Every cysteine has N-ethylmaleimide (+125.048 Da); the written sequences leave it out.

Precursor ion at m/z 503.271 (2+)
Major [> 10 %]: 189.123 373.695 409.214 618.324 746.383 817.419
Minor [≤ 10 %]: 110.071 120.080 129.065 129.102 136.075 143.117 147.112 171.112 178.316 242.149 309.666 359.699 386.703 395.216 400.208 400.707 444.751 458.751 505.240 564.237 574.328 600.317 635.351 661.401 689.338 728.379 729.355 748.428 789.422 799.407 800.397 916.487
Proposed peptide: KGDGFLQAVA 0.99
Modified residues: none
Theoretical neutral mass: 1004.5291 Da
Share of listed intensity explained: 87%
Backbone bonds with an ion: 5 of 9
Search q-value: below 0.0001
Ion assignments: immonium F = 120.080, y2-H2O = 171.112, y2 = 189.123, y3-H2O = 242.149, b6 2+ = 309.666, b7 2+ = 373.695, b8-H2O 2+ = 400.208, b8 2+ = 409.214, b9 2+ = 458.751, b5 = 505.240, b6-H2O = 600.317, b6 = 618.324, b7-NH3 = 729.355, b7 = 746.383, a8 = 789.422, b8-H2O = 799.407, b8-NH3 = 800.397, b8 = 817.419, b9 = 916.487

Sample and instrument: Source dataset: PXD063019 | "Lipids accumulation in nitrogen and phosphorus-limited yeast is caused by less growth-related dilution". Organisms in this study: Yarrowia lipolytica and Rhodotorula toruloides. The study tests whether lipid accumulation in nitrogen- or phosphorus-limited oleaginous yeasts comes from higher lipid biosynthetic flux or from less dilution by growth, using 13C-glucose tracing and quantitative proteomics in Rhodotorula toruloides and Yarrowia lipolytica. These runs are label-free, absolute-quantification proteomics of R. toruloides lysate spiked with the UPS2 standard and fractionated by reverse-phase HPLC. Sample conditions: strain: IFO0880; material: cells; method: label-free data-dependent acquisition, Orbitrap Fusion Lumos. Proteins were subjected to digestion with trypsin. Fragmented using HCD.